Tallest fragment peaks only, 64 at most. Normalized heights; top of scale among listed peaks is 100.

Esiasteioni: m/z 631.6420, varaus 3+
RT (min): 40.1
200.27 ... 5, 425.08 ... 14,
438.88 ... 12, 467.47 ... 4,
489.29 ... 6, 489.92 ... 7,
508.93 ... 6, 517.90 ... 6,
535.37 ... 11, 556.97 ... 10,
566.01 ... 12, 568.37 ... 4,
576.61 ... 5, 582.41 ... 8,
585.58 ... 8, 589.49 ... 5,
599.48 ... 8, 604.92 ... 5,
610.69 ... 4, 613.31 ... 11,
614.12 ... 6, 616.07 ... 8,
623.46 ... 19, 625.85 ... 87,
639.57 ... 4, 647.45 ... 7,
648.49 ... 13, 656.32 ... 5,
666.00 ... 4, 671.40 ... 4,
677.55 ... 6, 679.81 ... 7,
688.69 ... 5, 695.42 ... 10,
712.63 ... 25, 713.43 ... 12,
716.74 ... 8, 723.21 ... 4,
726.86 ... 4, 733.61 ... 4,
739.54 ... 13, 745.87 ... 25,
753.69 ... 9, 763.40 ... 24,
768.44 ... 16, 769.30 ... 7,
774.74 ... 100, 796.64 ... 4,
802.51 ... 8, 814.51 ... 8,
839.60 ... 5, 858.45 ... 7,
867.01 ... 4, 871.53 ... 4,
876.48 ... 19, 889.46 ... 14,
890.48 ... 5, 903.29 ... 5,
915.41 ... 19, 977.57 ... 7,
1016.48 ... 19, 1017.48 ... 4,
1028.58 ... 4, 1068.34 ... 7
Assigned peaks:
- y5, 535.37
- y6, 648.49
- y7, 763.40
- y8, 876.48
- y8(2+), 438.88
- y15(2+), 839.60
- b7, 802.51
- b8, 889.46
- b10(2+), 566.01
- b11(2+), 623.46
- b12(2+), 679.81
- y8-18, 858.45
- b10-18(2+), 556.97
- precursor-18(3+), 625.85
- b8 iso1, 890.48
Interpretation: SQDRPMSSKLDLSESGR [0.99]
Modifications: none
Chemical formula: C75H129N25O30S
Calculated monoisotopic mass: 1891.9058 Da
Explained intensity: 34%
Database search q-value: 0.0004
From protein: Zinc finger protein 638 isoform X2 (ZNF638, A0ABM5GKU6)
Taxon: Pogona vitticeps

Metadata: This sample is of Pogona vitticeps origin. The study profiles transcriptome and proteome changes across the hibernation season in a reptile, the central bearded dragon. Brain, heart and skeletal muscle were taken from three male animals per time point; proteomics compared late hibernation with 2 months post-arousal using label-free quantification. Protease: trypsin. Data acquired on Orbitrap Fusion Lumos. MS2 resolution: low (0.5 m/z tolerance).